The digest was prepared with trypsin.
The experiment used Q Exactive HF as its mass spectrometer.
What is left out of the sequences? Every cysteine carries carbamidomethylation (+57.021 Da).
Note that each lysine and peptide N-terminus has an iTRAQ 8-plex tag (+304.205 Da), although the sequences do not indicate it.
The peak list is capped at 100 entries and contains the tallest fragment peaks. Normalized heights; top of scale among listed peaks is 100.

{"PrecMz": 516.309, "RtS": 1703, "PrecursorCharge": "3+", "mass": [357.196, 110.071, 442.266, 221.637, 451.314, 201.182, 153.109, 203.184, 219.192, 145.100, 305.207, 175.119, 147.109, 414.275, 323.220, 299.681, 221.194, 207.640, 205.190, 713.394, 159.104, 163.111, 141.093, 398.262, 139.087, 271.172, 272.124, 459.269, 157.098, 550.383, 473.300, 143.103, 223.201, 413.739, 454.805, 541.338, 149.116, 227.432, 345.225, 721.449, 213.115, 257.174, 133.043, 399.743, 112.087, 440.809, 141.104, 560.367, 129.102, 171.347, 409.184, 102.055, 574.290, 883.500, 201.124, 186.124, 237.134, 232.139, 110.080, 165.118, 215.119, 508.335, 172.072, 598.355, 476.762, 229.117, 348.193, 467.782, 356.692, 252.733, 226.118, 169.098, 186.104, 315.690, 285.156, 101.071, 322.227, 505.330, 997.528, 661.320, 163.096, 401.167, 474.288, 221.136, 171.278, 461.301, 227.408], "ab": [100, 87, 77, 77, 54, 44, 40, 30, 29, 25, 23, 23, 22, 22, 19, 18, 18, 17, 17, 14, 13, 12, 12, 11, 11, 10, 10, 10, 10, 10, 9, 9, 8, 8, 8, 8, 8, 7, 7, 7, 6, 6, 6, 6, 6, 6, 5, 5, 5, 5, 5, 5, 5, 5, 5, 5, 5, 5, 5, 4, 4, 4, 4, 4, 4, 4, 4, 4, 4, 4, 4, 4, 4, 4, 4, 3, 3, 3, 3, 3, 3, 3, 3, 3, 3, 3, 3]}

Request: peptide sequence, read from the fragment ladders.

Charge 3+ and m/z 516.309 put the neutral mass of the precursor at 1545.905 Da.

The y series is read from the C-terminus and starts from water plus a proton (19.018):
y1 451.314: +432.296 = K(+304.21)
y2 550.383: +99.069 = V
y4 721.449: +171.066 = a gap that fits G + N (order open)
MH+ minus the last y ion: 825.46 = a gap, left open

The b ladder begins at 1.007 (a proton) and is read from the N-terminus:
b1 442.266: +441.259 = H with the terminal +304.21
b2 541.338: +99.072 = V
b3 598.355: +57.017 = G
b4 713.394: +115.039 = D
b6 883.500: +170.106 = a gap that fits A + V, or G + L/I (order open)
b7 997.528: +114.028 = N
Subtract the last b ion from the whole peptide (MH+, less water): 531.37 = a gap that fits K(+304.21) + V (order open)

The complement of y 721.449 lies 113.08 from b 713.394: L/I
The complement of y 721.449 lies 57.03 from b 883.500: G

The spectrum is assigned to HVGDLGNVK, calculated mass 1545.909 Da. Note that the steps do not separate L from I.

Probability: 99%
Annotated peaks: 110.071: imm. H, 129.102: internal-VG-CO, 157.098: internal-VG, 172.072: internal-GN, 201.124: internal-DL-CO, 221.637: b1(2+), 229.117: internal-DL, 271.172: b2(2+), 272.124: internal-VGD, 285.156: internal-LGN, 299.681: b3(2+), 348.193: b4-H2O(2+), 357.196: b4(2+), 413.739: b5(2+), 414.275: a1, 442.266: b1, 451.314: y1, 541.338: b2, 550.383: y2, 598.355: b3, 713.394: b4, 721.449: y4, 883.500: b6, 997.528: b7